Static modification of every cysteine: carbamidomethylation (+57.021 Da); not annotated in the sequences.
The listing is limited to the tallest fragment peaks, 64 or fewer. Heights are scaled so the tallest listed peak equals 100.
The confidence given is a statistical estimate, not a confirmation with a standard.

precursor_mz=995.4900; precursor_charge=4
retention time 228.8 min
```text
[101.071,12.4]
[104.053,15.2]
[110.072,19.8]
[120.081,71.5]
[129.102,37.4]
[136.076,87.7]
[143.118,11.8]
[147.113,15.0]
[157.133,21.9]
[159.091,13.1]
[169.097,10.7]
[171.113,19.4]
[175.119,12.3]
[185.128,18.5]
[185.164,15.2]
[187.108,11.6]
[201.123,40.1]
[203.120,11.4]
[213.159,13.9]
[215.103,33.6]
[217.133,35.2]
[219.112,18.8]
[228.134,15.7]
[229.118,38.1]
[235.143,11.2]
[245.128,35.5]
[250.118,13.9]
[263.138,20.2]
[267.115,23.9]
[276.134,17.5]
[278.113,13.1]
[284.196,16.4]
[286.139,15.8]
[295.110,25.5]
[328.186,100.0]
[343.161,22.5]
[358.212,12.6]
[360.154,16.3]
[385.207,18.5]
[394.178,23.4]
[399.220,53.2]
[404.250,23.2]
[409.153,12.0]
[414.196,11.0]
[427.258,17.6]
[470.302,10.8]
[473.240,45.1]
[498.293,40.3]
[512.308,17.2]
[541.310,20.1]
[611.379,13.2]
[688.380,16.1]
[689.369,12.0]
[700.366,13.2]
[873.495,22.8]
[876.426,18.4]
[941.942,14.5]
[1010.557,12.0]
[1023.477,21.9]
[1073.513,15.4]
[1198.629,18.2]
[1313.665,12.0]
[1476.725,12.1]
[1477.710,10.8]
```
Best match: VDIVAINDPFIDLNYMVYMFQYDSTHGKFHGTVK selected as M+1
Confidence: 85%
Modified residues: none
Formula: C184H269N43O52S2
Protein: Glyceraldehyde-3-phosphate dehydrogenase (GAPDH, P04406)
Position in protein: 28-61
Measured neutral mass: 3977.931 Da (M+1 peak)
Residues the ladder does not order: V1-D2, N7-V17, F20-Q21, S24-T25, G27-K28, G31-V33
Annotation: imm. Q at 101.071 | imm. M at 104.053 | imm. H at 110.072 | imm. F at 120.081 | y1-H2O at 129.102 | imm. Y at 136.076 | internal-VA-CO at 143.118 | y1 at 147.113 | internal-AI-CO at 157.133 | internal-VA at 171.113 | internal-AI at 185.128 | internal-IV-CO at 185.164 | a2 at 187.108 | internal-TV at 201.123 | internal-IV at 213.159 | b2 at 215.103 | internal-PF-CO at 217.133 | internal-IN at 228.134 | internal-DI at 229.118 | internal-VY-CO at 235.143 | internal-PF at 245.128 | internal-NY-CO at 250.118 | internal-VY at 263.138 | internal-YM-CO at 267.115 | internal-FQ at 276.134 | internal-NY at 278.113 | internal-IVA at 284.196 | internal-YM at 295.110 | b3 at 328.186 | internal-IND at 343.161 | internal-PFI at 358.212 | internal-DPF at 360.154 | internal-YMV at 394.178 | y4 at 404.250 | internal-NYM at 409.153 | internal-AIND at 414.196 | b4 at 427.258 | internal-DPFI at 473.240 | b5 at 498.293 | y5 at 541.310 | b6 at 611.379 | y6 at 688.380 | internal-PFIDLN at 700.366 | y8 at 873.495 | y15^2+ at 876.426 | y16^2+ at 941.942 | y9 at 1010.557 | y17^2+ at 1023.477 | y11 at 1198.629 | y12 at 1313.665 | y13 at 1476.725

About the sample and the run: organism=Homo sapiens. Recorded for this sample: material: peripheral blood mononuclear cells; treatment: untreated control; extract: nuclear proteins; method: Q Exactive LC-MS/MS. enzyme=trypsin. Fragmentation type: HCD.